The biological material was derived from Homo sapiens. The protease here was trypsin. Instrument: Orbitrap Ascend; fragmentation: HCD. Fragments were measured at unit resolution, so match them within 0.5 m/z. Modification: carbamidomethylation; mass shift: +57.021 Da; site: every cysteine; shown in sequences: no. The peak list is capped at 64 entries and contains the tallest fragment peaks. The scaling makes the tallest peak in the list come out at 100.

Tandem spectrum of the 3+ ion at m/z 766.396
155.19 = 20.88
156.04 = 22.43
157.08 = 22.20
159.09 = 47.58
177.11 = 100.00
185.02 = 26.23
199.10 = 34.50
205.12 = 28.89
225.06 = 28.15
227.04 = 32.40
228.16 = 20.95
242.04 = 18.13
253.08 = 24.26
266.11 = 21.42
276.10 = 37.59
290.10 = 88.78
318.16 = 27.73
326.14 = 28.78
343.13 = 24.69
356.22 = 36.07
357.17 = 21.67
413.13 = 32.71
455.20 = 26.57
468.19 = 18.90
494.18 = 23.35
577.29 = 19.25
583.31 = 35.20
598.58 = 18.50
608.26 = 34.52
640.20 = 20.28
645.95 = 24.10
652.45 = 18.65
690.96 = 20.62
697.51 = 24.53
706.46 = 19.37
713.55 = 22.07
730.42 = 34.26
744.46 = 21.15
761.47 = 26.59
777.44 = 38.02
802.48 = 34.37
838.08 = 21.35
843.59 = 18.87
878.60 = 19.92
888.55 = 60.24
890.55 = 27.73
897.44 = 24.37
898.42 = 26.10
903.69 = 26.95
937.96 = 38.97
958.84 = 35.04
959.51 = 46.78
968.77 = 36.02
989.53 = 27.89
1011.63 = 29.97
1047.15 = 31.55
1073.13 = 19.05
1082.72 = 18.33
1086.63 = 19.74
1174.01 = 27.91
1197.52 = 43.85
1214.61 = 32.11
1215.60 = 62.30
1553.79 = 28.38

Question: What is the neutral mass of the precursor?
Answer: Take the m/z, subtract 1.00728, multiply what remains by 3, and you get 2296.166 Da.

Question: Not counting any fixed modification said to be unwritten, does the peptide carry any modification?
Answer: Yes, list a heavy SILAC label on K15 and a heavy SILAC label on K20.

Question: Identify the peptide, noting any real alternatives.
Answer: GFAFVTFDDHDSVDK(+8.01)IVIQK(+8.01)
ID confidence: 0.99

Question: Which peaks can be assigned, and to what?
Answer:
  155.19 y1
  177.11 a2
  205.12 b2
  266.11 y2-NH3
  276.10 b3
  494.18 a5
  608.26 y5
  744.46 y6
  777.44 b14 2+
  838.08 y14 2+
  888.55 y15 2+
  937.96 y16 2+
  958.84 y8
  1011.63 y17 2+
  1047.15 y18 2+
  1553.79 b14

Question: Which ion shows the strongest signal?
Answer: For m/z 177.11, the assignment is a2: the first 2 residues (GF), charge 1+, minus CO.

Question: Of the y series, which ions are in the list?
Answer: y1, y5, y6, y8, y14, y15, y16, y17 and y18.

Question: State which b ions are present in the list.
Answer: b2, b3 and b14.

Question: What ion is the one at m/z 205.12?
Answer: The peak at m/z 205.12 is assigned to b2, which represents the first 2 residues (GF), charge 1+.